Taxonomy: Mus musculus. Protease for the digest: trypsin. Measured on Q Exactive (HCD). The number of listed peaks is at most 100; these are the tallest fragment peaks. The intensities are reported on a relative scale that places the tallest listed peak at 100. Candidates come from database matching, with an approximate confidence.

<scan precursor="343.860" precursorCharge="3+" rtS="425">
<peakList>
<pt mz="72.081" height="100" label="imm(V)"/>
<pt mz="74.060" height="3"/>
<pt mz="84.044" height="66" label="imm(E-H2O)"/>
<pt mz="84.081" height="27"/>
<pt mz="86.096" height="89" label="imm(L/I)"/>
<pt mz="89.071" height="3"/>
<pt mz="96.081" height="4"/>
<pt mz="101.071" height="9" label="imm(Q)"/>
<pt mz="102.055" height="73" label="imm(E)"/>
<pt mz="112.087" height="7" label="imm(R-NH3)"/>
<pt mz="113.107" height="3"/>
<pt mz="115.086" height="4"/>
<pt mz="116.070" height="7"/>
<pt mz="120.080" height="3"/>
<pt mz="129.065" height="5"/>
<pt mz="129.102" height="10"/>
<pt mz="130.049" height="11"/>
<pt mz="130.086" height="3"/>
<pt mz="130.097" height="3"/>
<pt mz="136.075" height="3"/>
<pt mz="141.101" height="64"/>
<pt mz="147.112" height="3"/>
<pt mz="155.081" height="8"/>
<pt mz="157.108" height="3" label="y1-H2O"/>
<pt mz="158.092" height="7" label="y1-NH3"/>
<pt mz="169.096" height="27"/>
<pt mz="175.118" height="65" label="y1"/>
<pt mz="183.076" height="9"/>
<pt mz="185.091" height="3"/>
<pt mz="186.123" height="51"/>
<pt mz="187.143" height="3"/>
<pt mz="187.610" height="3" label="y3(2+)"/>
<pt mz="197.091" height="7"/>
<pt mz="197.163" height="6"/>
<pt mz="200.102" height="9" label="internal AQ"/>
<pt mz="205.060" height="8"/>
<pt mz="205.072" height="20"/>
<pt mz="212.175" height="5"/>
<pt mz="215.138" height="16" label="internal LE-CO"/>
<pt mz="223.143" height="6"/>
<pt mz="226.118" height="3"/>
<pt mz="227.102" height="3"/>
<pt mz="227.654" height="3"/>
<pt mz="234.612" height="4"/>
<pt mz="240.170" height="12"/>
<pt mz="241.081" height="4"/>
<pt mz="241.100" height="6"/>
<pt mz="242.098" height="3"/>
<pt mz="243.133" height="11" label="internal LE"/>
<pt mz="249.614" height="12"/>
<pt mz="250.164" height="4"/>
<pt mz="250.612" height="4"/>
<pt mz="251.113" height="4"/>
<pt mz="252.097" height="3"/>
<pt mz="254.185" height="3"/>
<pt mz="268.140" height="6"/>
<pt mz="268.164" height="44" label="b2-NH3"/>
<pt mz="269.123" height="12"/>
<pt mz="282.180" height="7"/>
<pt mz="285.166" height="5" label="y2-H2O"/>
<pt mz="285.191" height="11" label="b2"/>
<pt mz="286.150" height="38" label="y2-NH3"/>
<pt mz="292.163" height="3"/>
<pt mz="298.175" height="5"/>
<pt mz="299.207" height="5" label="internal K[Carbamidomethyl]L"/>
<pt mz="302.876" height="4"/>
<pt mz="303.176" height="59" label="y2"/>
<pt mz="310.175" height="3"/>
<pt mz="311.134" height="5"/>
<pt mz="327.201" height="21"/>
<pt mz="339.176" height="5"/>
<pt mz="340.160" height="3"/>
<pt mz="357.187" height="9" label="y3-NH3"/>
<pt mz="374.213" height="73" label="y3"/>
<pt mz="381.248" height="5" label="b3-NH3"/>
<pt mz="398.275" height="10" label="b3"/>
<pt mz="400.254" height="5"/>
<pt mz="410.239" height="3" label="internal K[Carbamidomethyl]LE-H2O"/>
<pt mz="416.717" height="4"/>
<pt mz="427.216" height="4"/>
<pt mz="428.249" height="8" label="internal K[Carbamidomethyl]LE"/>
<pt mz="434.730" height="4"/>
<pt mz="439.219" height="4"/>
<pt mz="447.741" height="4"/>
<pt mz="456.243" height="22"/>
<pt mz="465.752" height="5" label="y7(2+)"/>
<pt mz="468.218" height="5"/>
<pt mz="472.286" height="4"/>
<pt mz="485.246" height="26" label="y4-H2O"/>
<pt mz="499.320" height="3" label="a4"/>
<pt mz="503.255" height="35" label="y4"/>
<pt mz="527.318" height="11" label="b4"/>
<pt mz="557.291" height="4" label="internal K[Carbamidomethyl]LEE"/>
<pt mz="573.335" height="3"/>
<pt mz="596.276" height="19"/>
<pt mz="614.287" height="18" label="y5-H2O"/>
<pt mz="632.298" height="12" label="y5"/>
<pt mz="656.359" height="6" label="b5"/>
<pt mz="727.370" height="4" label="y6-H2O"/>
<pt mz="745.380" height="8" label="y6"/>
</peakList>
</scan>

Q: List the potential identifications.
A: VK[Carbamidomethyl]LEEAQR (confidence 90%)

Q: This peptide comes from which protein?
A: Myosin-6 (Myh6, Q02566), residues 1263 to 1270.

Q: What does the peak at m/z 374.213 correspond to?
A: The peak at m/z 374.213 is the ion y3, which here means the last 3 residues (AQR), charge 1+.